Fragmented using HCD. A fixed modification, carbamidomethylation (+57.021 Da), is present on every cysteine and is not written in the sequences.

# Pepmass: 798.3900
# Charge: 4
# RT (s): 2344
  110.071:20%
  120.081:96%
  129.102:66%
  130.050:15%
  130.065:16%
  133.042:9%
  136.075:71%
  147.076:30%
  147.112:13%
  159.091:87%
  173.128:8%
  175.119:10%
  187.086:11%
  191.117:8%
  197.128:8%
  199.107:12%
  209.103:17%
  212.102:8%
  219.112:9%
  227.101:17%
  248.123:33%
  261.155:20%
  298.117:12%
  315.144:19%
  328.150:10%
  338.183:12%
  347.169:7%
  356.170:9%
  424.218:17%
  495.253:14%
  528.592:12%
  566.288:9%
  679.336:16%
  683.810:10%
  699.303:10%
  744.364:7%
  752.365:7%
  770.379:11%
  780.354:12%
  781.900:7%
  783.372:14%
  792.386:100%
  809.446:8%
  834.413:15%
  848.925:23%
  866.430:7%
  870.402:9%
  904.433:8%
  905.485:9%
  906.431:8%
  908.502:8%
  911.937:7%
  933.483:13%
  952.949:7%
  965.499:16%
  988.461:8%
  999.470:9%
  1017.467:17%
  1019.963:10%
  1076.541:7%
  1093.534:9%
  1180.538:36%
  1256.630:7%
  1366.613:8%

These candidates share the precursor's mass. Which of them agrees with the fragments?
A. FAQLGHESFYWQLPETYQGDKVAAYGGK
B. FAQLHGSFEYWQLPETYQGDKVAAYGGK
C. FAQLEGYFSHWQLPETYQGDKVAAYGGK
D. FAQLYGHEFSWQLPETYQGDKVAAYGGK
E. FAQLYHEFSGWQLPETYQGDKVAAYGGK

A
Looking at matched b and y ions, we get 19 for A, 17 for B, 16 for C, 16 for D and 16 for E.

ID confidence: 99%
Peak labels: immonium H 110.071, immonium F 120.081, y1-H2O+ 129.102, immonium Y 136.075, y1+ 147.112, immonium W 159.091, a2+ 191.117, PE-CO internal 199.107, b2+ 219.112, PE internal 227.101, y3+ 261.155, WQ internal 315.144, PET internal 328.150, b3+ 347.169, y4+ 424.218, y5+ 495.253, y15+++ 528.592, y6+ 566.288, y13++ 679.336, b11++ 683.810, b7+ 783.372, y15++ 792.386, y16++ 848.925, b8+ 870.402, y17-NH3++ 904.433, y10+ 965.499, b9-H2O+ 999.470, b9+ 1017.467, y11-NH3+ 1076.541, b10+ 1180.538, y12+ 1256.630, b11+ 1366.613